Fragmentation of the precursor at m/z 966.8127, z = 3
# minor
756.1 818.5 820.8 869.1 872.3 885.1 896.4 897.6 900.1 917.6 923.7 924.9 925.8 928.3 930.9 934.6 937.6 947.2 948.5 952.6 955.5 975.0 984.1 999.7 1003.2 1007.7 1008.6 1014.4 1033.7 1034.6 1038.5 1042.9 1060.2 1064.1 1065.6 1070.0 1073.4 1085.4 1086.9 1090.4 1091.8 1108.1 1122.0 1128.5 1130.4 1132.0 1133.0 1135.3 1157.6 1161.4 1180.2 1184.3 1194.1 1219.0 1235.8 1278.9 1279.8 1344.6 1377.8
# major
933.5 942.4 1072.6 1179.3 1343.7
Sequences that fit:
  VLESINVQMDENTLHEILCEVDLNK [99%]
Calculated mass: 2897.4151 Da
Precursor error: +0.4 ppm
Matched intensity: 29%
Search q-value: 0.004
Measured neutral mass: 2897.416 Da
Order not shown by the fragments: V1-L2, E3-S4, M9-I17, L18-C19, E20-K25
Identified fragments:
y8	933.5
y17^2+	1008.6
y18^2+	1072.6
y19^2+	1122.0
y20^2+	1179.3
y21^2+	1235.8
y23^2+	1343.7
b19^2+	1091.8
y8 iso1	934.6

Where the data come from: The proteins had been digested by trypsin. The data were collected using CID fragmentation. Fragment m/z values are accurate only to about 0.5.